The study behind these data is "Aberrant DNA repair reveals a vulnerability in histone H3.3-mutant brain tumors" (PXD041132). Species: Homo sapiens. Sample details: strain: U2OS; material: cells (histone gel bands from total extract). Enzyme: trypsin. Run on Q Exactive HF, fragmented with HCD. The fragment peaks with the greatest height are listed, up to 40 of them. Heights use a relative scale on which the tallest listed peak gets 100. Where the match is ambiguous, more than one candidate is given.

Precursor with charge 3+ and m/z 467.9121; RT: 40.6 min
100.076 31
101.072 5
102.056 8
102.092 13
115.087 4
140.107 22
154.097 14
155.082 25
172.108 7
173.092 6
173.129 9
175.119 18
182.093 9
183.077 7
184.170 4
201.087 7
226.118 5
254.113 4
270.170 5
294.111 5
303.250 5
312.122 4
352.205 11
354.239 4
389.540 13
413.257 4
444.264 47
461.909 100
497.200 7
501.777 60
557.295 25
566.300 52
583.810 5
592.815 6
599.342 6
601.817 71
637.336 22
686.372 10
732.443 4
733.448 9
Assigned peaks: 175.12 y1, 352.21 y5++, 444.26 y6++, 501.78 y7++, 566.30 y8++, 601.82 y9++, 637.34 y10++, 599.34 y4-NH3, 686.37 y5-NH3, 557.30 y8-H2O++, 592.82 y9-H2O++, 182.09 b2-H2O, 183.08 b2-NH3, 254.11 b3-NH3, 497.20 b5-H2O, 101.07 a1, 172.11 a2, 461.91 parent-H2O+++, 173.09 int. AE-CO, 201.09 int. AE, 102.06 imm. E
Top candidate: QAAEDK(+56.03)SWRVR
ID confidence: probable
Modified residues: propionylation on K6
Molecular formula: C60H96N20O19
Calculated mass: 1400.7161 Da
Precursor error: -1.1 ppm
Residues the ladder does not order: S7-V10